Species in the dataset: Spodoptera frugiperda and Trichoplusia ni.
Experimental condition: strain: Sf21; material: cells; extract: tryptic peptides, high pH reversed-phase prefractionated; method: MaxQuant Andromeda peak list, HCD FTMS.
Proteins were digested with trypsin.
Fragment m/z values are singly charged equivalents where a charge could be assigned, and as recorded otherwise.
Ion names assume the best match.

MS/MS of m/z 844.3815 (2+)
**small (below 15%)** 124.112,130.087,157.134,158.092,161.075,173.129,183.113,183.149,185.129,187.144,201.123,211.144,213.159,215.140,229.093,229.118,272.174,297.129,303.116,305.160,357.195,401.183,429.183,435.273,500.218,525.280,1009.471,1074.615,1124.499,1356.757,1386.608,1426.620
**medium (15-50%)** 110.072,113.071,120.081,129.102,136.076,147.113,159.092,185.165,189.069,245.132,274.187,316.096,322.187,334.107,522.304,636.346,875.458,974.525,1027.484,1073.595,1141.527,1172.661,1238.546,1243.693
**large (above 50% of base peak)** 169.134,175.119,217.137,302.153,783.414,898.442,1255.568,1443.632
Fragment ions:
ion	m/z
y(1)	175.119
y(2)	322.187
y(3)	435.273
y(4)	522.304
y(5)	636.346
y(6)	783.414
y(7)	898.442
y(8)	1027.484
y(9)	1141.527
y(10)	1255.568
y(11)	1386.608
y(12)	1443.632
b(2)	245.132
b(3)	302.153
y(1)-NH3	158.092
y(2)-NH3	305.160
y(8)-H2O	1009.471
y(9)-NH3	1124.499
y(10)-NH3	1238.546
a(2)	217.137
int(MG-CO)	161.075
int(SI-CO)	173.129
int(SI-H2O)	183.113
int(MG)	189.069
int(SI)	201.123
int(NN)	229.093
imm. F	120.081
Sequence: IMGMNNEDFNSIFR [99%]
Calculated mass: 1686.7494 Da
Error: -0.6 ppm
Explained intensity: 60%
Cleavages seen: 12 of 13
Termini: one end was not made by the enzyme
Residues the ladder does not order: I1-M2